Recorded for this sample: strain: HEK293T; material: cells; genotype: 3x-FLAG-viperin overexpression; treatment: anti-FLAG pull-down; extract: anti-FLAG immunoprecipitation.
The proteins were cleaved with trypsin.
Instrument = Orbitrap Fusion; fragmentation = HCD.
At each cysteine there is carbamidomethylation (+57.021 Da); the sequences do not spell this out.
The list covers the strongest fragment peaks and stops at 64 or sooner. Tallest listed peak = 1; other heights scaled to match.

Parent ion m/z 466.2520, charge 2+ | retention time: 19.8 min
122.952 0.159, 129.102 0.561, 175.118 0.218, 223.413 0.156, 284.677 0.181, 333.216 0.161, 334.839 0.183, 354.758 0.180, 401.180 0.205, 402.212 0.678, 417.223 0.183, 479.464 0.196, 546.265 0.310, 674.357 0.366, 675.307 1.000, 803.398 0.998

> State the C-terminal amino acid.
Arginine, written R.

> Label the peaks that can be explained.
- 175.118: y1
- 417.223: y3
- 546.265: y4
- 675.307: y5
- 803.398: y6

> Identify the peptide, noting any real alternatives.
KKEEQNR - 99%

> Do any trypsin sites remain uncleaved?
Cleavage did not occur after K1 and K2; the total is 2.

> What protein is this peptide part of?
KH domain-containing RNA-binding protein QKI (QKI, Q96PU8), residues 133 to 139.

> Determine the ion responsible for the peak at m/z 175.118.
m/z 175.118 is identified as y1, representing the last residue (R), charge 1+.